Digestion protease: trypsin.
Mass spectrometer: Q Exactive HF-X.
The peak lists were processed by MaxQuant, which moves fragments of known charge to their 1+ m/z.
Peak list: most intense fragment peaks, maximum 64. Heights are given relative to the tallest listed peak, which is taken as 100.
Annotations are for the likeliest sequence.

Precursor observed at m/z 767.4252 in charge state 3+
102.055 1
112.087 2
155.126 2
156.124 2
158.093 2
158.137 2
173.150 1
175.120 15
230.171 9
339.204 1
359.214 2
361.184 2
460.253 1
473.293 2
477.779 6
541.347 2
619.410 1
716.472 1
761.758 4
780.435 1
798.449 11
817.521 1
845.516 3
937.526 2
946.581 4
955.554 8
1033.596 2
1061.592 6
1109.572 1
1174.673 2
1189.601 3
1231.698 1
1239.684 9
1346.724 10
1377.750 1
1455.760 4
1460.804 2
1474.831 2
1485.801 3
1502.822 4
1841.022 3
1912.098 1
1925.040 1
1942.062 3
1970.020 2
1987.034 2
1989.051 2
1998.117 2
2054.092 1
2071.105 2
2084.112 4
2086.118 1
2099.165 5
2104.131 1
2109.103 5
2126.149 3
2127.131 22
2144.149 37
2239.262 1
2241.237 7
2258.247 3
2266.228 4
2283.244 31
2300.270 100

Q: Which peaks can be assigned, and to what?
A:
- y1, 175.120
- y3, 361.184
- y4, 460.253
- y7, 798.449
- y8(2+), 477.779
- y11, 1239.684
- y13, 1455.760
- y15, 1942.062
- b1, 359.214
- b2, 716.472
- b3, 845.516
- b5, 1061.592
- b6, 1174.673
- b7, 1231.698
- b8, 1346.724
- b9, 1502.822
- b12, 1841.022
- b15, 2126.149
- y1-NH3, 158.093
- y7-H2O, 780.435
- y8-NH3, 937.526
- y10-NH3, 1109.572
- y15-NH3, 1925.040
- b9-NH3, 1485.801
- a3, 817.521
- a5, 1033.596
- a9, 1474.831
- prec-NH3(3+), 761.758
- prec, 2300.270
- int(PLQ), 339.204
- immonium E, 102.055
- immonium R-NH3, 112.087
- tag ion, 230.171

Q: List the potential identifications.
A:
1) (+229.16)-EK(+229.16)ESELGDRPLQVGER (99%)

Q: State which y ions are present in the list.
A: y1, y3, y4, y7, y8, y11, y13 and y15.

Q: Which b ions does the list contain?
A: b1, b2, b3, b5, b6, b7, b8, b9, b12 and b15.

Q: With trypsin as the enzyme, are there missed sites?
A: 1 left uncut: after K2.

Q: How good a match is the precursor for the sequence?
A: The theoretical value, m/z 767.4252, yields a relative error of 0.0 ppm.